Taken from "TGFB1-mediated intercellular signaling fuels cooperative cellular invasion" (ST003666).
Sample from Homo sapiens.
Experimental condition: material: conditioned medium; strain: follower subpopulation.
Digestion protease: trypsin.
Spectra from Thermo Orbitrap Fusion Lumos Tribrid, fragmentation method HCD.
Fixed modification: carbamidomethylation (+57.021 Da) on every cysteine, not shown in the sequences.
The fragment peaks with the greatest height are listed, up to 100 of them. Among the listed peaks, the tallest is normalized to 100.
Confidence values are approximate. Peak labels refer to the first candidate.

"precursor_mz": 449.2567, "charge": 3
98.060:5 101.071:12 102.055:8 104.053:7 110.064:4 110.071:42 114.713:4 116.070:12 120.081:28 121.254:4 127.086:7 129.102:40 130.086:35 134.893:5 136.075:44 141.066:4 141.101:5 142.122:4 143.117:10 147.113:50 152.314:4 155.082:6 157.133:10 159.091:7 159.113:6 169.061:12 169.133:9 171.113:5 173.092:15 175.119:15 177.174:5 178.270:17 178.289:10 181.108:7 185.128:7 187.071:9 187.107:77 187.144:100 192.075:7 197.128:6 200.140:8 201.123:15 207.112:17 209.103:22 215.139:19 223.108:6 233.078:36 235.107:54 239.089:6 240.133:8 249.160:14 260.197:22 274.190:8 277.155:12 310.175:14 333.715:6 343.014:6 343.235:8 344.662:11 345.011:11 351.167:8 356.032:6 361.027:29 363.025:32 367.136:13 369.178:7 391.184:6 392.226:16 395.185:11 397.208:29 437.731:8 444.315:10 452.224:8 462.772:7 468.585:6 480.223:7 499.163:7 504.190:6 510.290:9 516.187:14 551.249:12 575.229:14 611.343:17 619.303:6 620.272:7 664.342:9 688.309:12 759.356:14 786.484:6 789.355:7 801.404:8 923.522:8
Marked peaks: y3++ (187.144), y1 (147.113), imm. H (110.071), y1-H2O (129.102), y1-NH3 (130.086), y2 (260.197), b2 (215.139), int(HND) (367.136), b7++ (395.185), y4 (444.315), y8 (923.522), int(HNDI) (480.223), b7 (789.355), b2-H2O (197.128), y7 (786.484)
Best candidate: TLAHHNDIALLK, probability 0.99
Modifications: none; Chemical formula: C60H100N18O17; Calculated mass: 1344.7514 Da; Cleavages seen: 8 of 11; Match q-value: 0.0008; From protein: Urokinase-type plasminogen activator (PLAU, P00749); Position in protein: 269-280; Observed mass: 1344.748 Da; Specificity: one end was not made by the enzyme